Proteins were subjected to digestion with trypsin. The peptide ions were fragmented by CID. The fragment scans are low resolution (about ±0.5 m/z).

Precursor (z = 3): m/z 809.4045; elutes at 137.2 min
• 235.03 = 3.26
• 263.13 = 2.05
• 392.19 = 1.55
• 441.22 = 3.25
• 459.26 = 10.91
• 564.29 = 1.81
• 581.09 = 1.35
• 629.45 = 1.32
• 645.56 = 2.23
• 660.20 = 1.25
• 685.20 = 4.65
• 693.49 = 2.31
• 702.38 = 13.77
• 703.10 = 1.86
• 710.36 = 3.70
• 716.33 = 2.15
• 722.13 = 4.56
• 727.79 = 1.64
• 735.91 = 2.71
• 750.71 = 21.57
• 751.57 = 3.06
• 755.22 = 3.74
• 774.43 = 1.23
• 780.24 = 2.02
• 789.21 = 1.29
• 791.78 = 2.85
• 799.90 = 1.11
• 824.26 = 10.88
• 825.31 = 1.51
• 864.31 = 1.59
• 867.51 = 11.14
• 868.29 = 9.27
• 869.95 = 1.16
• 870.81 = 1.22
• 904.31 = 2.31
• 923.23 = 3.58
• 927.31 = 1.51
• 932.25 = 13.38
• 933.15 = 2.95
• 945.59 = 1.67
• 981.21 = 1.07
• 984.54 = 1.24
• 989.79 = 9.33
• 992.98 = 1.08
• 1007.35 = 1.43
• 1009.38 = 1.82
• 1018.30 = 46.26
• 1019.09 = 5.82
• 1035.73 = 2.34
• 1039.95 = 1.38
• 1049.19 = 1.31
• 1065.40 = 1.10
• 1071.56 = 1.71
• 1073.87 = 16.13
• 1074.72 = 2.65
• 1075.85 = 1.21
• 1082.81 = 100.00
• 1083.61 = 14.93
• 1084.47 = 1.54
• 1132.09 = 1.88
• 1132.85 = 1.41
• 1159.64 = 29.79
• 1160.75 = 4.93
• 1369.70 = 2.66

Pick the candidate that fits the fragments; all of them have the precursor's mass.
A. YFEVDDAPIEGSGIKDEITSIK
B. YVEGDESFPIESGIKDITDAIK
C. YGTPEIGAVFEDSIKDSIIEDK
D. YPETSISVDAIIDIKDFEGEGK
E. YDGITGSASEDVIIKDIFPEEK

YVEGDESFPIESGIKDITDAIK, labeled B. Matches among the b and y ions: 4 for A, 21 for B, 5 for C, 5 for D and 5 for E.

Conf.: 99%
Interpreted peaks: 235.03 a2; 263.13 b2; 645.56 y12^2; 702.38 y13^2; 722.13 y20^3; 750.71 y14^2; 755.22 y21^3; 780.24 b7; 824.26 y15^2; 867.51 y16^2; 932.25 y17^2; 989.79 y18^2; 1018.30 y19^2; 1073.87 y10 or y20-H2O^2; 1082.81 y20^2